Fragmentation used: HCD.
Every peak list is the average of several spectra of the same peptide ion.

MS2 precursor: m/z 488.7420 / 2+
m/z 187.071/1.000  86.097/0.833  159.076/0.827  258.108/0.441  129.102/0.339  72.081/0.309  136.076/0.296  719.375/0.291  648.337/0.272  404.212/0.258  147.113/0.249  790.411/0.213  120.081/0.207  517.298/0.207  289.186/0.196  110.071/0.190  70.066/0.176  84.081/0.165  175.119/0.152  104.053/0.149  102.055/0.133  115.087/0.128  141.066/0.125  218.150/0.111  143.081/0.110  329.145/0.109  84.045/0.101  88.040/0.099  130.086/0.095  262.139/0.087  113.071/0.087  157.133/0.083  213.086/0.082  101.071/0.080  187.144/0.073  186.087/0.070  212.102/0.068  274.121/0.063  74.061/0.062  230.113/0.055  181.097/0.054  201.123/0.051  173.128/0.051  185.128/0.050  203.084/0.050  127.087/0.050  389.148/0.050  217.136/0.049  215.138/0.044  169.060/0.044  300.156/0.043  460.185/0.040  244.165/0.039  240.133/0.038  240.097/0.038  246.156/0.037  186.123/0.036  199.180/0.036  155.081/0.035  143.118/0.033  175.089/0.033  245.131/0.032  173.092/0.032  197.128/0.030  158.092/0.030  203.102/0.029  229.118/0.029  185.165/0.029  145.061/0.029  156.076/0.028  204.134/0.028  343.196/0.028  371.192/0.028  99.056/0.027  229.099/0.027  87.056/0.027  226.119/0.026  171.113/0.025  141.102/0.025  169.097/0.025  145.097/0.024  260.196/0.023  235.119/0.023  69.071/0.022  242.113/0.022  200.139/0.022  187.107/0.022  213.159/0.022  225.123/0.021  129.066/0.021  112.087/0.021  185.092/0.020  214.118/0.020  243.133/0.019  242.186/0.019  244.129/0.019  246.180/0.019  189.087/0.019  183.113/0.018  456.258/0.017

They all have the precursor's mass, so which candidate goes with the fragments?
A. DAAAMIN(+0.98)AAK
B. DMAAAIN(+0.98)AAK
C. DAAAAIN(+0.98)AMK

A = DAAAMIN(+0.98)AAK.

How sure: 99%
Matched peaks: [(147.113, "y(1)+"), (218.150, "y(2)+"), (289.186, "y(3)+"), (404.212, "y(4)+"), (517.298, "y(5)+"), (648.337, "y(6)+"), (719.375, "y(7)+"), (790.411, "y(8)+"), (187.071, "b(2)+"), (258.108, "b(3)+"), (329.145, "b(4)+"), (460.185, "b(5)+"), (129.102, "y(1)-H2O+"), (130.086, "y(1)-NH3+"), (200.139, "y(2)-H2O+"), (201.123, "y(2)-NH3+"), (169.060, "b(2)-H2O+"), (240.097, "b(3)-H2O+"), (88.040, "a(1)+"), (159.076, "a(2)+"), (230.113, "a(3)+"), (115.087, "AA-CO internal"), (143.081, "AA internal"), (175.089, "AM-CO internal"), (203.084, "AM internal"), (214.118, "AAA internal"), (217.136, "MI-CO internal"), (229.118, "IN(+0.98) internal"), (245.131, "MI internal"), (274.121, "AAM internal"), (300.156, "IN(+0.98)A internal"), (371.192, "IN(+0.98)AA internal"), (84.081, "immonium K-NH3"), (86.097, "immonium L/I"), (104.053, "immonium M")]